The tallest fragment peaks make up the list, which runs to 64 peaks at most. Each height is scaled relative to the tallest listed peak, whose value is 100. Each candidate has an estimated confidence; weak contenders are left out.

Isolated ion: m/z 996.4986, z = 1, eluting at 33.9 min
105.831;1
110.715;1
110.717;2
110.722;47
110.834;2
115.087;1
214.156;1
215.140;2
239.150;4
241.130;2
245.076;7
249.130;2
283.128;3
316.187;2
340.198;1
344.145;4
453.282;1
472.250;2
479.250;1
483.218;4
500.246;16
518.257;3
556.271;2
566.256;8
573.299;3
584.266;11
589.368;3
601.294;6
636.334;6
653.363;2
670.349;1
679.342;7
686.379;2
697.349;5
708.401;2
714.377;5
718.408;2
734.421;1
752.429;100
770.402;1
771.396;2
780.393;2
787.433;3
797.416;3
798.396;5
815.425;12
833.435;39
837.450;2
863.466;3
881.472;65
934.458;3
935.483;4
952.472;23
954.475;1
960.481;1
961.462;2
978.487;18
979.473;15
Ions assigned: 283.128 is y2 +TY, 653.363 is y5 +RTL, 752.429 is y6 +V, 881.472 is y7 +E, 245.076 is b2 +DE, 344.145 is b3 +V, 500.246 is b4 +R, 601.294 is b5 +T, 714.377 is b6 +L, 815.425 is b7 +T, 479.250 is y4-H2O, 636.334 is y5-NH3, 734.421 is y6-H2O, 863.466 is y7-H2O, 483.218 is b4-NH3, 584.266 is b5-NH3, 697.349 is b6-NH3, 797.416 is b7-H2O, 798.396 is b7-NH3, 472.250 is a4, 573.299 is a5, 686.379 is a6, 787.433 is a7, 978.487 is p-H2O, 979.473 is p-NH3, 215.140 is TL internal, 316.187 is TLT internal
Top hit: DEVRTLTY, 99%
Chemical formula: C43H69N11O16
Matched intensity: 64%
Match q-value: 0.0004
Precursor neutral mass: 995.491 Da
Order not fixed by the main ion series: none

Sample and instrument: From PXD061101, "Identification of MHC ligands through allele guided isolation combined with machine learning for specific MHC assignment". Species sampled: Homo sapiens. Conditions of this sample: strain: LP-1; material: cell line MHC class I immunopeptides; extract: sequential acetonitrile elution (mix). Enzyme field: none; sample not digested. The spectra come from Q Exactive, and fragmentation was by HCD.